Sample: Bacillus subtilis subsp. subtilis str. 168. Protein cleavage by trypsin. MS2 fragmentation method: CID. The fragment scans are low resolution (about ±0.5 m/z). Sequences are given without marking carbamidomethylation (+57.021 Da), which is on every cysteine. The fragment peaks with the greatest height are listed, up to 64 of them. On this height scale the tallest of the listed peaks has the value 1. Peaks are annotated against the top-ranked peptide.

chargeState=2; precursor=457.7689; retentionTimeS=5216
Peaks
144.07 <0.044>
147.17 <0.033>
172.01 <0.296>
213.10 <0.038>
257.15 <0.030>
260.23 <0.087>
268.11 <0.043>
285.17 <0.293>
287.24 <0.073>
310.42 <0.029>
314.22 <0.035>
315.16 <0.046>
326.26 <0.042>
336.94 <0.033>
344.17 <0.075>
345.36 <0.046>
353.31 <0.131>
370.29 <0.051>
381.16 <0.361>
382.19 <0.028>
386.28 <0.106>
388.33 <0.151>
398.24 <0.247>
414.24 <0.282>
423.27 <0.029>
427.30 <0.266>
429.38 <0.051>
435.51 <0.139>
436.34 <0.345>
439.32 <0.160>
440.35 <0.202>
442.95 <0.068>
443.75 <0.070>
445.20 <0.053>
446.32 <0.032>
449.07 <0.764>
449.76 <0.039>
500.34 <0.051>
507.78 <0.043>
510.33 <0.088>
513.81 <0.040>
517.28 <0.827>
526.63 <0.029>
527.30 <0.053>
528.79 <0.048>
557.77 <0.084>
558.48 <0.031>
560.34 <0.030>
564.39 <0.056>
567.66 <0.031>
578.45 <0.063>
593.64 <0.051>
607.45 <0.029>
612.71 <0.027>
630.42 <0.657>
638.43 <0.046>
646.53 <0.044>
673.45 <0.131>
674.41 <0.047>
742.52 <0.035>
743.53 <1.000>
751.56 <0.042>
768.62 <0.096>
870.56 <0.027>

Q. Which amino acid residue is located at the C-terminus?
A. Lysine, K.

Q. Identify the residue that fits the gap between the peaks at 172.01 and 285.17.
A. That is a gap of 113.16, so it matches leucine or isoleucine (L/I) (residue mass 113.08).

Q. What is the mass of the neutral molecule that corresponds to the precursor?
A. Neutral mass: 913.523 Da; formula: (m/z − 1.00728) × 2.

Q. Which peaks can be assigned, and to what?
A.
m/z 147.17: y1 +K
m/z 260.23: y2 +L
m/z 388.33: y3 +Q
m/z 517.28: y4 +E
m/z 630.42: y5 +I
m/z 743.53: y6 +L
m/z 172.01: b1 +(carb)-Q
m/z 285.17: b2 +L
m/z 398.24: b3 +I
m/z 527.30: b4 +E
m/z 500.34: y4-NH3
m/z 268.11: b2-NH3
m/z 381.16: b3-NH3
m/z 510.33: b4-NH3
m/z 638.43: b5-NH3
m/z 144.07: a1
m/z 257.15: a2
m/z 449.07: prec-H2O²⁺
m/z 382.19: b3-NH3 13C

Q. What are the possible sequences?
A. (carb)-QLIEQLK (confidence 85%)

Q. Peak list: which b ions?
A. b1, b2, b3 and b4.